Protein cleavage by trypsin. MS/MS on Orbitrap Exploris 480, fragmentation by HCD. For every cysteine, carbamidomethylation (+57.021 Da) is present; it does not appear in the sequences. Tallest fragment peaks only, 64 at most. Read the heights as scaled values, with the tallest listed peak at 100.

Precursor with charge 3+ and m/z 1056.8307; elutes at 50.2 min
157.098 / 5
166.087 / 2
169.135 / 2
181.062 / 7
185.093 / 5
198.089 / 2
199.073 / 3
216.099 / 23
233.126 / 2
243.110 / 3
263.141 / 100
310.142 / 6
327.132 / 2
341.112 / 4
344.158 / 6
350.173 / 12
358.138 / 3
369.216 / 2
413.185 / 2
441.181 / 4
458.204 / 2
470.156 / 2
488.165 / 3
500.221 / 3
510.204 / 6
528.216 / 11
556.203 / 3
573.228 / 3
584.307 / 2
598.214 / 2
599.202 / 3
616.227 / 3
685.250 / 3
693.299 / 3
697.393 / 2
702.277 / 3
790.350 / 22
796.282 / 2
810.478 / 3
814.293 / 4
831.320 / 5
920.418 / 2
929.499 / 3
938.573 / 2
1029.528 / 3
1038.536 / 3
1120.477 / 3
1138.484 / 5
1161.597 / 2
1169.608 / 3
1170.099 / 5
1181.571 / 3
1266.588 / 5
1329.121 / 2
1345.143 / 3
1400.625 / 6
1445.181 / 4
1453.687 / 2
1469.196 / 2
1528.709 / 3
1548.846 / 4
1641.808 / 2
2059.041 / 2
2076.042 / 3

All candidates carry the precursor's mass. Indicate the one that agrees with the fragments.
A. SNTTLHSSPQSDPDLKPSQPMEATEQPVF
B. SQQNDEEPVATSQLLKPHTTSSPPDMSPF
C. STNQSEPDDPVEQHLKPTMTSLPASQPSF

B, i.e. SQQNDEEPVATSQLLKPHTTSSPPDMSPF. Matched ions (b and y): 2 for A, 16 for B and 3 for C.

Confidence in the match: 0.99
Marked peaks: 157.098 -> SP-CO internal, 166.087 -> y1+, 185.093 -> SP internal, 198.089 -> b2-H2O+, 199.073 -> b2-NH3+, 216.099 -> b2+, 243.110 -> QN internal, 263.141 -> y2+, 310.142 -> PPD internal, 327.132 -> b3-NH3+, 344.158 -> b3+, 350.173 -> y3+, 358.138 -> QND internal, 369.216 -> PVAT internal, 441.181 -> b4-NH3+, 458.204 -> b4+, 488.165 -> NDEE internal, 528.216 -> PPDMS internal, 556.203 -> b5-NH3+, 573.228 -> b5+, 584.307 -> PVATSQ internal, 685.250 -> b6-NH3+, 693.299 -> y6+, 702.277 -> b6+, 790.350 -> y7+, 814.293 -> b7-NH3+, 831.320 -> b7+, 1169.608 -> y22++, 1170.099 -> y22++ M+1, 1181.571 -> b22-NH3++, 1400.625 -> y13+, 1445.181 -> b27-NH3++, 1453.687 -> b27++, 1528.709 -> y14+, 1641.808 -> y15+